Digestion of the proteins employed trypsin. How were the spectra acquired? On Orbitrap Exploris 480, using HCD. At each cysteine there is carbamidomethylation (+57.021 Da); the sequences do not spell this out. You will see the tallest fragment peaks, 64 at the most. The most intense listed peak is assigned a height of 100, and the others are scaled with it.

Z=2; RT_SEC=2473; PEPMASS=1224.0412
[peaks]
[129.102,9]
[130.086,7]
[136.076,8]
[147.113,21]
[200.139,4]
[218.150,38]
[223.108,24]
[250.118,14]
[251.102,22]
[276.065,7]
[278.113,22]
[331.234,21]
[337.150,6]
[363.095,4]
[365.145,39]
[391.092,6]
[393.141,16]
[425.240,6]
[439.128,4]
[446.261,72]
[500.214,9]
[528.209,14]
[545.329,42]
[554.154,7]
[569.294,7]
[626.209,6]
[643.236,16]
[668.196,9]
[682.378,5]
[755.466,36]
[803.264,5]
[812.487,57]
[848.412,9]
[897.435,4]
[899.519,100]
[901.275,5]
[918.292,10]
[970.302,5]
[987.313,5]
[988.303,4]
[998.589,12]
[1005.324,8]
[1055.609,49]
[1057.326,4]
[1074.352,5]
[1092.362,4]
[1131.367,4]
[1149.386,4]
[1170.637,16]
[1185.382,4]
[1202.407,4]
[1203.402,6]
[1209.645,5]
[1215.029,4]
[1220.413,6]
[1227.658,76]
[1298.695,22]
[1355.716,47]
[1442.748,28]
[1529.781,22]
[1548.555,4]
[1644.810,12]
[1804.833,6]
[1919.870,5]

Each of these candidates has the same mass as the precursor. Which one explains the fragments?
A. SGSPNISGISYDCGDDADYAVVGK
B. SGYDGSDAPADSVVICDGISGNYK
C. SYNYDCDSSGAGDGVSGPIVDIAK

Pick C, SYNYDCDSSGAGDGVSGPIVDIAK.

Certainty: very high
Labelled peaks:
129.10: y1-H2O
130.09: y1-NH3
136.08: immonium Y
147.11: y1
200.14: y2-H2O
218.15: y2
223.11: a2
250.12: YN-CO internal
251.10: b2
276.07: DC internal
278.11: YN internal
331.23: y3
337.15: a3
363.10: CDS internal
365.15: b3
391.09: DCD internal
393.14: NYD internal
425.24: PIVD internal
439.13: YDC internal
446.26: y4
500.21: a4
528.21: b4
545.33: y5
554.15: YDCD internal
626.21: b5-NH3
643.24: b5
755.47: y7
803.26: b6
812.49: y8
899.52: y9
901.28: b7-NH3
918.29: b7
987.31: b8-H2O
988.30: b8-NH3
998.59: y10
1005.32: b8
1055.61: y11
1074.35: b9-H2O
1092.36: b9
1131.37: b10-H2O
1149.39: b10
1170.64: y12
1202.41: b11-H2O
1203.40: b11-H2O M+1
1209.65: y13-H2O
1215.03: precursor-H2O++
1220.41: b11
1227.66: y13
1298.70: y14
1355.72: y15
1442.75: y16
1529.78: y17
1548.56: b15
1644.81: y18
1804.83: y19
1919.87: y20